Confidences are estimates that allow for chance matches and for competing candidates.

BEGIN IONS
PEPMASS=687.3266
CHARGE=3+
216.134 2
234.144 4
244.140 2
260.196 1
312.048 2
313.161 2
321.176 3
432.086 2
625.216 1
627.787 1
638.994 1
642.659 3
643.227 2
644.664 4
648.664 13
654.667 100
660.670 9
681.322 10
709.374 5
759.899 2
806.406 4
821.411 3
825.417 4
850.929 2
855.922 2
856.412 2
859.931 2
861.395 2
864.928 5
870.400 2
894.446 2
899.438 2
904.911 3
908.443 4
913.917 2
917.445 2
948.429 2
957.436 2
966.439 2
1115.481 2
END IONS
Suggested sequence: RSS[+79.9663]MTPLSASRPVMSASSK (0.90); alternatively RS[+79.9663]SMTPLSASRPVMSASSK (0.05)
The peaks do not settle the modification site.
Mods: phosphorylation on S3
Molecular formula: C80H143N26O31PS2
Bonds covered: 8 of 18
Precursor neutral mass: 2058.958 Da
Order taken from the database: R1-S2, P6-R11, P12-A16
Fragment ions (top candidate): 216.13 = y2-H2O | 234.14 = y2 | 244.14 = b2 | 313.16 = b3-H3PO4 | 321.18 = y3 | 625.22 = b5-H2O | 627.79 = b11++ | 643.23 = b5 | 654.67 = precursor-H3PO4+++ | 681.32 = precursor-H2O+++ | 759.90 = y15++ | 806.41 = y8 | 821.41 = b16-H3PO4++ | 825.42 = y16++ | 859.93 = y17-H3PO4++ | 861.40 = b16-H2O++ | 864.93 = b17-H3PO4++ | 870.40 = b16++ | 904.91 = b17-H2O++ | 908.44 = b18-H3PO4++ | 913.92 = b17++ | 948.43 = b18-H2O++ | 957.44 = b18++

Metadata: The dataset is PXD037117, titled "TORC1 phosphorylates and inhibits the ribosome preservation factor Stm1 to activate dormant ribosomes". The study's record names Saccharomyces cerevisiae and Homo sapiens. Recorded for this sample: extract: phosphopeptides (Fe(III)-IMAC enrichment). Acquisition was done on Orbitrap Fusion Lumos.